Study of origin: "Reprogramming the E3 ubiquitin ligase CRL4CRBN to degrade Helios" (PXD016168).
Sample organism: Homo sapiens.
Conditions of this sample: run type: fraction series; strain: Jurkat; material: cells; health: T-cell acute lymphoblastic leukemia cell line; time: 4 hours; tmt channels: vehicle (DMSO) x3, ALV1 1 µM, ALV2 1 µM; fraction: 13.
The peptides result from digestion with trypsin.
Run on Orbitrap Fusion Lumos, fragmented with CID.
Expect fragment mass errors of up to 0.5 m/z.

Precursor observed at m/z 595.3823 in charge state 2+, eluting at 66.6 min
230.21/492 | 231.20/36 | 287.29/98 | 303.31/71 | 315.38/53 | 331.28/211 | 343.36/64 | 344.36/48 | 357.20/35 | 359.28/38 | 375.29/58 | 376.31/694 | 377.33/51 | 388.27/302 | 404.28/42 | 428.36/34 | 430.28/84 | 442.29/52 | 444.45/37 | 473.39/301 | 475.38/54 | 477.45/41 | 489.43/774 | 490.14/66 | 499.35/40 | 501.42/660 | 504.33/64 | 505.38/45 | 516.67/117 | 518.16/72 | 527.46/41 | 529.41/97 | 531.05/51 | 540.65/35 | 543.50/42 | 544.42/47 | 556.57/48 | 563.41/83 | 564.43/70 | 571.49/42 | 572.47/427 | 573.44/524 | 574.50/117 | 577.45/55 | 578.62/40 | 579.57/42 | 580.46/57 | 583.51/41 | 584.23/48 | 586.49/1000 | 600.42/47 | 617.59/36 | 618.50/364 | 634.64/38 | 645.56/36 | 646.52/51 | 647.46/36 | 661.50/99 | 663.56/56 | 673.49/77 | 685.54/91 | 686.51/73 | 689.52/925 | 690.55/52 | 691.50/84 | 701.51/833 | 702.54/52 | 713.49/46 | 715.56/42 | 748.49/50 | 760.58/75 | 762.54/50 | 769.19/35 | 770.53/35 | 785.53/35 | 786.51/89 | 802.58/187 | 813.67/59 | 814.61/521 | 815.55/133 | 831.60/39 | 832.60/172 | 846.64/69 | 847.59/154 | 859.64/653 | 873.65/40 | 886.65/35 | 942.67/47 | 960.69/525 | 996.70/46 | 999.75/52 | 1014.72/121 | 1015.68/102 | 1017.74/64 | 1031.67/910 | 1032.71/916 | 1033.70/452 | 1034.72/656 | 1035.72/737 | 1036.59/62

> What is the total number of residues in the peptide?
Residues: 7.

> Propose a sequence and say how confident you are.
  [TMT6plex]-TGIAEIK[TMT6plex]	almost certain, 99%

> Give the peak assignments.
{"a1+": 303.31, "b1+": 331.28, "y1-NH3+": 359.28, "y1+": 376.31, "y1+ iso1": 377.33, "b2+": 388.27, "y6++": 430.28, "a3+": 473.39, "y2+": 489.43, "b3+": 501.42, "b4+": 572.47, "precursor-H2O++": 586.49, "y3-H2O+": 600.42, "y3+": 618.50, "a5+": 673.49, "y4+": 689.52, "y4+ iso1": 690.55, "b5+": 701.51, "b5+ iso1": 702.54, "y5-NH3+": 785.53, "y5+": 802.58, "b6+": 814.61, "b6+ iso1": 815.55, "y6+": 859.64}

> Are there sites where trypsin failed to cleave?
No site was missed.

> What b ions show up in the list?
b1, b2, b3, b4, b5 and b6.